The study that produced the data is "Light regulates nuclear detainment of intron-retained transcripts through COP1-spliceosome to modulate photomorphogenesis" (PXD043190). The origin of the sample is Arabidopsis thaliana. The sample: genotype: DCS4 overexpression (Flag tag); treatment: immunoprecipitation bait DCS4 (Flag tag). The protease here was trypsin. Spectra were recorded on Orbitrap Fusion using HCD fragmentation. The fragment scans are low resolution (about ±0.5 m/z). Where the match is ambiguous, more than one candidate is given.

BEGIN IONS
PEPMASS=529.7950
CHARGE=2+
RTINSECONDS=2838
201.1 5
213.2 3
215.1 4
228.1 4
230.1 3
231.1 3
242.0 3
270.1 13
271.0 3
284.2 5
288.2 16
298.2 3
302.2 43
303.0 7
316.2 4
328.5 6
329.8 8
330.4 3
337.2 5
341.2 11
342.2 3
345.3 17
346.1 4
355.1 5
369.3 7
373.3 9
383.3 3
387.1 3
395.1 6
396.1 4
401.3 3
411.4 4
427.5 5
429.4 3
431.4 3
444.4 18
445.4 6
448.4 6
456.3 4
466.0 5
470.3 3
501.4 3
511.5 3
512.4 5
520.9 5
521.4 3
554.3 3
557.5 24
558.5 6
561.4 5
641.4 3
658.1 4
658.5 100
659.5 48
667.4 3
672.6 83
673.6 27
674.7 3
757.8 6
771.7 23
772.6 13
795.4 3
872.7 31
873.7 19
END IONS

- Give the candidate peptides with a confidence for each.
  1) GETVDLVGLR	99%

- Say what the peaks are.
  b3 = 288.2; y3 = 345.3; b4-18 = 369.3; y4-17 = 427.5; y4 = 444.4; y4 isotope = 445.4; y5 = 557.5; y5 isotope = 558.5; y6 = 672.6; y6 isotope = 673.6; y7 = 771.7; y7 isotope = 772.6; y8 = 872.7; y8 isotope = 873.7